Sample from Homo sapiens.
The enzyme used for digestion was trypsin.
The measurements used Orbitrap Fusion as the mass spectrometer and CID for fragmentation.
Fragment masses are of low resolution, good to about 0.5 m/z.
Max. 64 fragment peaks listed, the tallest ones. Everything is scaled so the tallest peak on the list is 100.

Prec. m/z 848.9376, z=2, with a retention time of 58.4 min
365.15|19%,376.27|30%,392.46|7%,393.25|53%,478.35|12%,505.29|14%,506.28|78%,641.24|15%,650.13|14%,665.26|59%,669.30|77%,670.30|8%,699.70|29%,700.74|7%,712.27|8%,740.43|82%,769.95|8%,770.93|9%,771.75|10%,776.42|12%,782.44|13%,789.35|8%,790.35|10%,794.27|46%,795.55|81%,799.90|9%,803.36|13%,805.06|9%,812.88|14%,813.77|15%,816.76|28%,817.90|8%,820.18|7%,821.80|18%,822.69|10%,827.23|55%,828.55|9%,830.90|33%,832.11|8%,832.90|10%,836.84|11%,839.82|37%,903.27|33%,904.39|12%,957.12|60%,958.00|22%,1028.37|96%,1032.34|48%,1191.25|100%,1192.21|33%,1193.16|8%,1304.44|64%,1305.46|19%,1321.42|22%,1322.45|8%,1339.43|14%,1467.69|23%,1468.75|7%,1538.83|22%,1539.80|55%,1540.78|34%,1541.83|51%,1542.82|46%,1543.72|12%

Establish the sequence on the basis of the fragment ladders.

For the precursor at m/z 848.9376 in charge state 2+, the neutral mass is 1695.861 Da.

From the C-terminus, the y series, with water plus one proton (19.018) as its origin:
y1 376.27: +357.25 = K(+229.16)
y2 505.29: +129.02 = E
y3 665.26: +159.97 = C(+57.02)
y4 794.27: +129.01 = E
y5 957.12: +162.85 = Y
y6 1028.37: +71.25 = A
y7 1191.25: +162.88 = Y
y8 1304.44: +113.19 = L/I
From the last y ion up to MH+: 392.43 = Y with the terminal +229.16

b-ion series, N-terminus onward, starting at 1.007 (a proton):
b1 393.25: +392.24 = Y with the terminal +229.16
b2 506.28: +113.03 = L/I
b3 669.30: +163.02 = Y
b4 740.43: +71.13 = A
b5 903.27: +162.84 = Y
b6 1032.34: +129.07 = E
b8 1321.42: +289.08 = a gap that may be C(+57.02) + E (this step gives no order)
Beyond the last b ion, up to the whole peptide (MH+, less water): 357.44 = K(+229.16)

Answer: the peptide is [TMT6plex]-YLYAYEC[Carbamidomethyl]EK[TMT6plex], with calculated mass 1695.858 Da. These steps cannot tell L from I.

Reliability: 0.99
Peaks accounted for:
y1 +K[TMT6plex] 376.27
y2 +E 505.29
y3 +C[Carbamidomethyl] 665.26
y4 +E 794.27
y5 +Y 957.12
y6 +A 1028.37
y7 +Y 1191.25
y8 +L 1304.44
b1 +[TMT6plex]-Y 393.25
b2 +L 506.28
b3 +Y 669.30
b4 +A 740.43
b5 +Y 903.27
b6 +E 1032.34
b8 +C[Carbamidomethyl]E 1321.42
a1 365.15
a2 478.35
a3 641.24
a4 712.27
precursor-H2O^2 839.82
b3 13C 670.30
b5 13C 904.39
y5 13C 958.00
y7 13C 1192.21
y8 13C 1305.46
b8 13C 1322.45